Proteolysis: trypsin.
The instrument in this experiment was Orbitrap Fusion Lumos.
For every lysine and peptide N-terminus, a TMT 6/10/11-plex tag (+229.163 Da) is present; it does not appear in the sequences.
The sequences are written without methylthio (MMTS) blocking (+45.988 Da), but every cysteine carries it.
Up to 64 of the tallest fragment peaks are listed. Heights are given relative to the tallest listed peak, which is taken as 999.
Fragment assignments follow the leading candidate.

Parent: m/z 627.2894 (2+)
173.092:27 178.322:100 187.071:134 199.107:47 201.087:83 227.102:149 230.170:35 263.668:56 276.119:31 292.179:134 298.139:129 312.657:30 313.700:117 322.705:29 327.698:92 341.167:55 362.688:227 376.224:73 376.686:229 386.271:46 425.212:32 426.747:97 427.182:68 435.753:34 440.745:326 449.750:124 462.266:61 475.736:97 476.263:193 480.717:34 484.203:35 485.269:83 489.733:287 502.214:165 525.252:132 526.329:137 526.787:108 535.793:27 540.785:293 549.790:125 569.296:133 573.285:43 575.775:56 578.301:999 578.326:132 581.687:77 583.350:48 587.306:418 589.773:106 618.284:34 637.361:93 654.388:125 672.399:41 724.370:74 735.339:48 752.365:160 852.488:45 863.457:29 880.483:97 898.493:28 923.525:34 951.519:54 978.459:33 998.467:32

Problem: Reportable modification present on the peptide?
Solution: Yes. To report: phosphorylation on S3.

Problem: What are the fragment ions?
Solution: 276.119 is y3 +AEG, 502.214 is y5 +PE, 386.271 is b1 +R, 752.365 is b5, 376.686 is b5 2+, 425.212 is b6 2+ +P, 978.459 is b7 +E, 489.733 is b7 2+, 525.252 is b8 2+ +A, 589.773 is b9 2+ +E, 187.071 is y2-H2O, 484.203 is y5-H2O, 526.329 is b3-H3PO4, 583.350 is b4-H3PO4, 654.388 is b5-H3PO4, 735.339 is b5-NH3, 327.698 is b5-H3PO4 2+, 376.224 is b6-H3PO4 2+, 880.483 is b7-H3PO4, 440.745 is b7-H3PO4 2+, 951.519 is b8-H3PO4, 476.263 is b8-H3PO4 2+, 540.785 is b9-H3PO4 2+, 724.370 is a5, 578.301 is p-H3PO4 2+, 618.284 is p-H2O 2+, 173.092 is internal EA-CO, 199.107 is internal PE-CO, 201.087 is internal EA, 227.102 is internal PE, 298.139 is internal APE, 427.182 is internal PEAE, 230.170 is cleaved tag

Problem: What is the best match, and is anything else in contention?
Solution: RAS[Phospho]GAPEAEG (prob. 99%)

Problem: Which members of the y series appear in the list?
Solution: y3 and y5.

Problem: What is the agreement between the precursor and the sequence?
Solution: m/z (calc) = 627.2899; error = -0.7 ppm.

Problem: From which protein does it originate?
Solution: calcium/calmodulin-dependent protein kinase (Camk2b, Q5SVJ0), residues 421 to 430.